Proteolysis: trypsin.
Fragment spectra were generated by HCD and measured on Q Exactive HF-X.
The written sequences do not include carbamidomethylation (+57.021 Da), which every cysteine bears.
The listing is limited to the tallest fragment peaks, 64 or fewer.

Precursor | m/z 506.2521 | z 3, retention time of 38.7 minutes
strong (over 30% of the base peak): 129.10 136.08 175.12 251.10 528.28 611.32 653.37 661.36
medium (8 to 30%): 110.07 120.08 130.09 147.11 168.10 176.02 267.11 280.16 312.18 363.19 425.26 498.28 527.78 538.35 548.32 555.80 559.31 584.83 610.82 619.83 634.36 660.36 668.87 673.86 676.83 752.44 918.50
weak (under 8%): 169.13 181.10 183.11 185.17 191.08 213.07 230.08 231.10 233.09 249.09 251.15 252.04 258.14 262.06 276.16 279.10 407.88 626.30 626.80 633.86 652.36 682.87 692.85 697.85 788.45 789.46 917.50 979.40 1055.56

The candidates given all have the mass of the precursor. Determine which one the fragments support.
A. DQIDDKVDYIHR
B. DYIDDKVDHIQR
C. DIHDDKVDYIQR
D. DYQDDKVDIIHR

D; DYQDDKVDIIHR. Match counts for b and y ions: 3 for A, 3 for B, 1 for C and 11 for D.

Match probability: 99%
Peaks accounted for: Imm-H at 110.07; Imm-Y at 136.08; y1 at 175.12; a2 at 251.10; int IH at 251.15; b2 at 279.10; y2 at 312.18; y3 at 425.26; y8^2 at 498.28; y4 at 538.35; y9^2 at 555.80; y10-18^2 at 610.82; y10-17^2 at 611.32; y10^2 at 619.83; y5 at 653.37; y11-17^2 at 692.85; y6 at 752.44; b8 at 979.40